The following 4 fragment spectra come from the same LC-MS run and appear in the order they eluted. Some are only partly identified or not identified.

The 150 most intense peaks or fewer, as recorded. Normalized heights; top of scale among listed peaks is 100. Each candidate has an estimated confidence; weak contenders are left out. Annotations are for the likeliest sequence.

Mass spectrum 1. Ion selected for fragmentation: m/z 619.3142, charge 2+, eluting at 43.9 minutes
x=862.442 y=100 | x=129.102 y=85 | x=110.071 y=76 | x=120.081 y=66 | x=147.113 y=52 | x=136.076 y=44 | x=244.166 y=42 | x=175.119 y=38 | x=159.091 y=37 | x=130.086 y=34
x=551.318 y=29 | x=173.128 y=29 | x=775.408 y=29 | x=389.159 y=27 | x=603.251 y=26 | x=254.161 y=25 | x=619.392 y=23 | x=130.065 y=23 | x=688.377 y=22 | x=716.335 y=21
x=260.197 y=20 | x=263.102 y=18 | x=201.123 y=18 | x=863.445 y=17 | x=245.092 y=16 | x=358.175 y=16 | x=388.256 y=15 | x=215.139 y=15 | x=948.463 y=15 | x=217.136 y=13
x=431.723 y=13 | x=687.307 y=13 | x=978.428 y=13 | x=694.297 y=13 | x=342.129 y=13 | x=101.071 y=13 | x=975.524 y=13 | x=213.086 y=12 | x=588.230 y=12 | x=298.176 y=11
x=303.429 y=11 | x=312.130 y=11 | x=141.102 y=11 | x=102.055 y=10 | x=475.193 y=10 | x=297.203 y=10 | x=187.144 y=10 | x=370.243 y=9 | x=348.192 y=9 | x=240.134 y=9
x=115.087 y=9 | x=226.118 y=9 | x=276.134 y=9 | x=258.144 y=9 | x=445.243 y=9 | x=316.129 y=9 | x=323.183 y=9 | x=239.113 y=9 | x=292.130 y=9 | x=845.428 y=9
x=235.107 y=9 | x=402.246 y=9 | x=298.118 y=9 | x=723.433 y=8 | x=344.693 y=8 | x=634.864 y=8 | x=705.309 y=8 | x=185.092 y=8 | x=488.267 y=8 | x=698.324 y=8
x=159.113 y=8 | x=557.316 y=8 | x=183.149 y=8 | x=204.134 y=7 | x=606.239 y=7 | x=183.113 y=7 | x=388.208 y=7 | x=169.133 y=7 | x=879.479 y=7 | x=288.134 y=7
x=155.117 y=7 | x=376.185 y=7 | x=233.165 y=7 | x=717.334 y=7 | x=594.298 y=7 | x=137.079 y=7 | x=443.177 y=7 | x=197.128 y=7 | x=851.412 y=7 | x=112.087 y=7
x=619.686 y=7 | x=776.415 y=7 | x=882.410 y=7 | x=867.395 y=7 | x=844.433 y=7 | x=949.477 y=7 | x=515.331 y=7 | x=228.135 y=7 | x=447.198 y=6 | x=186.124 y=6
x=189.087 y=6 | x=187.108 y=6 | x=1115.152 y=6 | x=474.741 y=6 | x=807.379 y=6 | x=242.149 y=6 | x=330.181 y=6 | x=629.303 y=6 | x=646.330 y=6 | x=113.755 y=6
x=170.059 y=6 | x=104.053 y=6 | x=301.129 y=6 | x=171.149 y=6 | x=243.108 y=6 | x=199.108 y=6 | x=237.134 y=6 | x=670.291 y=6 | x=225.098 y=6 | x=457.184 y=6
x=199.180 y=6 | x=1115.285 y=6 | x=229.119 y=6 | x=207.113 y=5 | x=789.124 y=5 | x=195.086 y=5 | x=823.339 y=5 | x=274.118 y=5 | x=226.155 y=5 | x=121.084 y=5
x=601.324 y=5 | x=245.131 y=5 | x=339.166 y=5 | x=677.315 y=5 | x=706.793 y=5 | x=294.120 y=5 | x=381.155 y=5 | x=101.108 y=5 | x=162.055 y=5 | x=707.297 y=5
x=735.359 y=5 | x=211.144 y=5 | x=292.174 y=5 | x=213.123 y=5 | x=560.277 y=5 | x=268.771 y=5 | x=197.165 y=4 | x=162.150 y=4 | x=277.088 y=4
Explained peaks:
101.071	immonium Q
101.108	immonium K
110.071	immonium H
120.081	immonium F
121.084	immonium F iso1
129.102	y1-H2O
130.086	y1-NH3
136.076	immonium Y
137.079	immonium Y iso1
147.113	y1
173.128	int. IS-CO
183.113	int. IS-H2O
201.123	int. IS
225.098	int. SH
229.119	int. S(fo)I
235.107	a2
242.149	int. QL
245.092	b2-H2O
260.197	y2
263.102	b2
292.130	int. YQ
294.120	int. SSH-H2O
301.129	int. HY
312.130	int. SSH
344.693	y5^2
348.192	a3
358.175	b3-H2O
370.243	y3-H2O
376.185	b3
388.208	y6^2
388.256	y3
431.723	y7^2
475.193	int. SSHY
488.267	y8^2
551.318	y4
687.307	b6
688.377	y5
775.408	y6
776.415	y6 iso1
844.433	y7-H2O
862.442	y7
863.445	y7 iso1
975.524	y8
978.428	b8
ID: FS(fo)ISSHYQLK (45%); else (fo)-FSISSHYQLK (45%)
The fragments leave the site open.
Observed mass: 1236.614 Da

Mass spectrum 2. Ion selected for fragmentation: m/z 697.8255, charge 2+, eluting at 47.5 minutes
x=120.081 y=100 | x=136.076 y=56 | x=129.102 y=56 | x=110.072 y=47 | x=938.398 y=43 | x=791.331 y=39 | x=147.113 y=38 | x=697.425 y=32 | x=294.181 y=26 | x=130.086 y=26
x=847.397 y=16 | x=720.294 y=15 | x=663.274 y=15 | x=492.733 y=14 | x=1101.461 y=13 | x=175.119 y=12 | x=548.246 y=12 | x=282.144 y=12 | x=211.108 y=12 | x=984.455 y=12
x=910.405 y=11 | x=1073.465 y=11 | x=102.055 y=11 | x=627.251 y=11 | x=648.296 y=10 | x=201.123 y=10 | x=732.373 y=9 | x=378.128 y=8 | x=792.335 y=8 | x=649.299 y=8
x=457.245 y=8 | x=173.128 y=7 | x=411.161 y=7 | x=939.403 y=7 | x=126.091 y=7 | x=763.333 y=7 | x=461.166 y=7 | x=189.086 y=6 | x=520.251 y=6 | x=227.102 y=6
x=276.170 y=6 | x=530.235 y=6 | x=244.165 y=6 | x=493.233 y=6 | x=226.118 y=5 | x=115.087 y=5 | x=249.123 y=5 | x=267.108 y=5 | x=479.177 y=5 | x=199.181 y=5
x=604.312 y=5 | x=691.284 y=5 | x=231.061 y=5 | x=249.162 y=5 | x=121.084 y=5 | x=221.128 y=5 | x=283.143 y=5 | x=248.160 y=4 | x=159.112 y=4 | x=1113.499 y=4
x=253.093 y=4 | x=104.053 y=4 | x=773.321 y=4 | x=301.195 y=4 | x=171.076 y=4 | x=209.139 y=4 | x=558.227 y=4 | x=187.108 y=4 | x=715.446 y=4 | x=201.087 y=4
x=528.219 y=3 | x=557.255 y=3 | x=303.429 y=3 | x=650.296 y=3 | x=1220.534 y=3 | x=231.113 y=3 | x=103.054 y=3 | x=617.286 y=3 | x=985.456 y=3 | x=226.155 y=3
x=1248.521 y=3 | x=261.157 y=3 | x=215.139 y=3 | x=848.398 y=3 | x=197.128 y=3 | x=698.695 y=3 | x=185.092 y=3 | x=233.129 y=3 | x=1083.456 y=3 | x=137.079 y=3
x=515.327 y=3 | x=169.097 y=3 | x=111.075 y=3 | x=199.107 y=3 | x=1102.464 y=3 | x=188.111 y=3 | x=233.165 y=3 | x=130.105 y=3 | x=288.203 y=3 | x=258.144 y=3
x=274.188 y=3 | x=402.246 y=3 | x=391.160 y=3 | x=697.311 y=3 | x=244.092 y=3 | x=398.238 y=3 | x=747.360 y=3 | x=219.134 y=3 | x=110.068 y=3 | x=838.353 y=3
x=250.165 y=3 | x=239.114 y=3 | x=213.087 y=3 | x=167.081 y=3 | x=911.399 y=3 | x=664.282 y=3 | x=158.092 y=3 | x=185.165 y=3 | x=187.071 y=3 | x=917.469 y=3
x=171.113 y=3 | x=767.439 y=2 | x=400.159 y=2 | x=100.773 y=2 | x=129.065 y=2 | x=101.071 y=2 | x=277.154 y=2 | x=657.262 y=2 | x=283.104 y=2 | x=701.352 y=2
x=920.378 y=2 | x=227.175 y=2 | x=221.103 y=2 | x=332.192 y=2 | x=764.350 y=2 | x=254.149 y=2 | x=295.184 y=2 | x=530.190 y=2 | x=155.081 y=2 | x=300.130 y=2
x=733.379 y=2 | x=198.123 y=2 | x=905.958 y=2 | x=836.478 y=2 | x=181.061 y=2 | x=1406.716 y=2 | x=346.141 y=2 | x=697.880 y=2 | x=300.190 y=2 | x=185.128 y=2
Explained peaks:
101.071	int. GA-CO
102.055	immonium E
110.072	immonium H
111.075	immonium H iso1
120.081	immonium F
121.084	immonium F iso1
129.065	int. GA
129.102	y1-H2O
130.086	y1-NH3
130.105	y1-H2O iso1
136.076	immonium Y
137.079	immonium Y iso1
147.113	y1
201.087	int. AE
211.108	b2
239.114	int. EH-CO
244.092	int. DGA
253.093	int. HD
254.149	a3
267.108	int. EH
276.170	y2-H2O
277.154	y2-NH3
282.144	b3
294.181	y2
295.184	y2 iso1
391.160	int. DGAF
457.245	y3
492.733	y8^2
493.233	y8^2 iso1
520.251	a5
530.235	b5-H2O
548.246	b5
557.255	y9^2
604.312	y4
663.274	b6
664.282	b6 iso1
720.294	b7
732.373	y6
733.379	y6 iso1
763.333	a8
773.321	b8-H2O
791.331	b8
792.335	b8 iso1
847.397	y7
848.398	y7 iso1
910.405	a9
938.398	b9
939.403	b9 iso1
984.455	y8
985.456	y8 iso1
1073.465	a10
1083.456	b10-H2O
1101.461	b10
1102.464	b10 iso1
1113.499	y9
1220.534	a11
1248.521	b11
ID: LN(-nh3)AEHDGAFYFK (75%); else something unlisted (25%)
Observed mass: 1393.636 Da

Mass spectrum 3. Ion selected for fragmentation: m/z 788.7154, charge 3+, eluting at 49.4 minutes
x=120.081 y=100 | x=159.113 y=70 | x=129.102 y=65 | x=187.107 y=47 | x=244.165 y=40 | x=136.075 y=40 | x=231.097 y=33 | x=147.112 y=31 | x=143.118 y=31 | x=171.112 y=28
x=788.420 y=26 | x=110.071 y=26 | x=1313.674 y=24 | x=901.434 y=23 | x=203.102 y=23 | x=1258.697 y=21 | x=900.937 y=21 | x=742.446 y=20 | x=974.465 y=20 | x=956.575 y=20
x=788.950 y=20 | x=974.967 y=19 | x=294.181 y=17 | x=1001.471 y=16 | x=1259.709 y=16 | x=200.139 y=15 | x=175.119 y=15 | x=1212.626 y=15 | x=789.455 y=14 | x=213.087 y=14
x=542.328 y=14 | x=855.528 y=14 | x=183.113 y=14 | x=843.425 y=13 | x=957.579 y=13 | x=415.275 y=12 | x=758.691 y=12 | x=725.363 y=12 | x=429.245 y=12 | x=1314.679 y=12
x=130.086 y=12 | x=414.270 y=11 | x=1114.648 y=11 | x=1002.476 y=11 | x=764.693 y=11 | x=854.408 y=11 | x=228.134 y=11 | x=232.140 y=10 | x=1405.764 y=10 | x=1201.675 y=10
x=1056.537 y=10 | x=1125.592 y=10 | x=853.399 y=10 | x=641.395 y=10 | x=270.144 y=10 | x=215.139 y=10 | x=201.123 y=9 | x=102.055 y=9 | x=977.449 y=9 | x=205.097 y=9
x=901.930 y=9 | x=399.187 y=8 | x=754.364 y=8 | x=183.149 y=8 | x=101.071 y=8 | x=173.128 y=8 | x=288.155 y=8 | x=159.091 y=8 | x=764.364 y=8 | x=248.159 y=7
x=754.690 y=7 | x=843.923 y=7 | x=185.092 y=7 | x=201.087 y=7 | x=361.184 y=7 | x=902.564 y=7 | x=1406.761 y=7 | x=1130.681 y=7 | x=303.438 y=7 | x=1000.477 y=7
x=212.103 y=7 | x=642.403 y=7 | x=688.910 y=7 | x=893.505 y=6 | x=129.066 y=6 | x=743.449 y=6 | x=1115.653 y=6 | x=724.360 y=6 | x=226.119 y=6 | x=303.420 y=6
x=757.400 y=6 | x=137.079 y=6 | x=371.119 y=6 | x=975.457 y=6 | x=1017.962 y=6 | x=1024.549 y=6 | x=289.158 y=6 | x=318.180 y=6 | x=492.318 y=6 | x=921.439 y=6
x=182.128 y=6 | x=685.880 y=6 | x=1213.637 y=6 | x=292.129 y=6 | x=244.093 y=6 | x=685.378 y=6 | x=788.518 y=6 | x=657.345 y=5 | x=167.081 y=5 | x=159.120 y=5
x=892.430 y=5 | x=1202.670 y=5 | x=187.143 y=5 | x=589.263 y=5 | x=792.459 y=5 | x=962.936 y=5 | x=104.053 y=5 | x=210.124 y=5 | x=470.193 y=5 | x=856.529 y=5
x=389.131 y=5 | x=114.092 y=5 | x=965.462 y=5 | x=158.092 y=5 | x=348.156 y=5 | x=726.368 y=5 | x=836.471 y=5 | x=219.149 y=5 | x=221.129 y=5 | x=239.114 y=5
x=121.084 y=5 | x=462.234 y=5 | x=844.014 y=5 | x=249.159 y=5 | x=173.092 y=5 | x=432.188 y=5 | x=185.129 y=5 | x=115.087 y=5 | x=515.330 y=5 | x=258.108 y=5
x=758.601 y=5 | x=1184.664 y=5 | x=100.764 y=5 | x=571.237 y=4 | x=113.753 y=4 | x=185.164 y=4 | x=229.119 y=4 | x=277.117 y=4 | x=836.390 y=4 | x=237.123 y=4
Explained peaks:
102.055	immonium E
104.053	immonium M
120.081	immonium F
121.084	immonium F iso1
129.102	y1-H2O
130.086	y1-NH3
147.112	y1
159.113	a2
187.107	b2
270.144	b3-H2O
288.155	b3
294.181	y2
389.131	int. N(deam)GDT
399.187	b4-H2O
462.234	int. TMTK
492.318	y4
657.345	y12^2
757.400	y14^2
792.459	y7
843.425	y16^2
843.923	y16^2 iso1
892.430	y17-NH3^2
893.505	y8
900.937	y17^2
901.434	y17^2 iso1
901.930	y17^2 iso2
965.462	y18-H2O^2
974.465	y18^2
974.967	y18^2 iso1
977.449	b19-H2O^2
1024.549	y9
1125.592	y10
1212.626	y11
1213.637	y11 iso1
1313.674	y12
1314.679	y12 iso1
ID: SVTEFN(deam)GDTVTSTMTKGDVVFK (90%)
Mods: deamidation on N6 | Mass error: +1.7 ppm | Observed mass: 2363.124 Da

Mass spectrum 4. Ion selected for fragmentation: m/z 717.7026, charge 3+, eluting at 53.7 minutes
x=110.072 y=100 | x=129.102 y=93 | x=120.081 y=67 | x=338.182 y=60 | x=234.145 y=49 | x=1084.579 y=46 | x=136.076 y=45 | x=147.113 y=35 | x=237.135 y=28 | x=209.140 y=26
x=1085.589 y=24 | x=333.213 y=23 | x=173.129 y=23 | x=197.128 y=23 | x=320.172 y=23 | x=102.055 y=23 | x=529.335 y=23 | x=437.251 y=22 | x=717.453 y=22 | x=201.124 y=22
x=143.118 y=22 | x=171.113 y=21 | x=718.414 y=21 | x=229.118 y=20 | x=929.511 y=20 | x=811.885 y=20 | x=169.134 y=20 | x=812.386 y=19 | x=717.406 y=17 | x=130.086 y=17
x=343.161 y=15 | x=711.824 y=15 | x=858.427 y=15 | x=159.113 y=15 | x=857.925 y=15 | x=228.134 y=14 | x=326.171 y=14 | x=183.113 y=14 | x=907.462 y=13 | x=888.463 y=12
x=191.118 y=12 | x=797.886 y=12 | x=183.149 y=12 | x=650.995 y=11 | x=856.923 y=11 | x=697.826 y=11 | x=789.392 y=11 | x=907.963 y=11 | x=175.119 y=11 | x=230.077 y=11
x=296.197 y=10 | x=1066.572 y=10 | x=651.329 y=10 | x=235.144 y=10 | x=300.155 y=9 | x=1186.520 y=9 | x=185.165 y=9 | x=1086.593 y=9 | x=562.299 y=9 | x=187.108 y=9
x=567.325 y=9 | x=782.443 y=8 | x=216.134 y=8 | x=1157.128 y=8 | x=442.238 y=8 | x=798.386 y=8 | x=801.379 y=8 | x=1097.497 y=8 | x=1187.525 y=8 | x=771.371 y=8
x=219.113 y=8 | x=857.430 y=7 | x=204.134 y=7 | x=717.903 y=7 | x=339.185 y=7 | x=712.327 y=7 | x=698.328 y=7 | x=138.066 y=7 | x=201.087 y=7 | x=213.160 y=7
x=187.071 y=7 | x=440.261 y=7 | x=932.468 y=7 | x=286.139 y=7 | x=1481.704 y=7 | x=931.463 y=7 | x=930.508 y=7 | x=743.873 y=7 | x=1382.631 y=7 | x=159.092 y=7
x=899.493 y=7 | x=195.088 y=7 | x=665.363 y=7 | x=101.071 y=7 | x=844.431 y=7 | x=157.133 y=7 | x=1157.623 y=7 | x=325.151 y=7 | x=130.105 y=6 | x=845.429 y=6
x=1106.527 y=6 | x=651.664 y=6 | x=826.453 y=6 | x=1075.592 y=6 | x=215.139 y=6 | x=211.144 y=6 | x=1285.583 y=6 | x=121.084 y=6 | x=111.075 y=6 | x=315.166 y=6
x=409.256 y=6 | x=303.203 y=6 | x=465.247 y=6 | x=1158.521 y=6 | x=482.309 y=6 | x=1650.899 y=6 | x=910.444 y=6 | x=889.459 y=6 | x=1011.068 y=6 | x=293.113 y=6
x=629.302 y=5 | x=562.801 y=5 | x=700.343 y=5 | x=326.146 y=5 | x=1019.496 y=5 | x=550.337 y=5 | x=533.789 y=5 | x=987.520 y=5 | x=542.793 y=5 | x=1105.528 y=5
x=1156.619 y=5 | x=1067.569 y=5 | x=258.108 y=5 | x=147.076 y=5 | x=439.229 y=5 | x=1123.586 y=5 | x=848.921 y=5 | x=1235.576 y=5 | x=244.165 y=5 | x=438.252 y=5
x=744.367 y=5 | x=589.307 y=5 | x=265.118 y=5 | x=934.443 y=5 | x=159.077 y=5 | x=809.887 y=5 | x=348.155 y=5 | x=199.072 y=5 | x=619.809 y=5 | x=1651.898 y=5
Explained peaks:
110.072	immonium H
111.075	immonium H iso1
120.081	immonium F
121.084	immonium F iso1
129.102	y1-H2O
130.086	y1-NH3
130.105	y1-H2O iso1
147.113	y1
159.113	int. VS-CO
169.134	int. VP-CO
173.129	a2
183.113	b2-H2O
185.165	int. VL-CO
187.108	int. VS
195.088	int. GH
197.128	int. VP
201.124	b2
209.140	int. HV-CO
213.160	int. VL
216.134	y2-H2O
229.118	int. LD
234.145	y2
237.135	int. HV
296.197	int. VPV
320.172	b3-H2O
333.213	y3
338.182	b3
339.185	b3 iso1
409.256	a4
437.251	b4
438.252	b4 iso1
465.247	int. HVLD
529.335	y5
533.789	y10^2
550.337	b5
562.299	y11^2
562.801	y11^2 iso1
619.809	y12^2
650.995	y18^3
651.329	y18^3 iso1
651.664	y18^3 iso2
665.363	b6
743.873	y14^2
782.443	y8
801.379	y15^2
811.885	b15^2
812.386	b15^2 iso1
848.921	y16-H2O^2
857.925	y16^2
858.427	y16^2 iso1
907.462	y17^2
907.963	y17^2 iso1
929.511	y9
930.508	y9 iso1
1066.572	y10
1067.569	y10 iso1
1123.586	y11
ID: SLHVLDTFDGHFD(-h2o)GVPVVSK (85%); else something unlisted (15%)
Mods: dehydration on D13 | Mass error: +2.9 ppm | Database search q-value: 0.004 | Observed mass: 2150.086 Da

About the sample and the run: The digest was prepared with trypsin. MS/MS acquired on Q Exactive HF-X.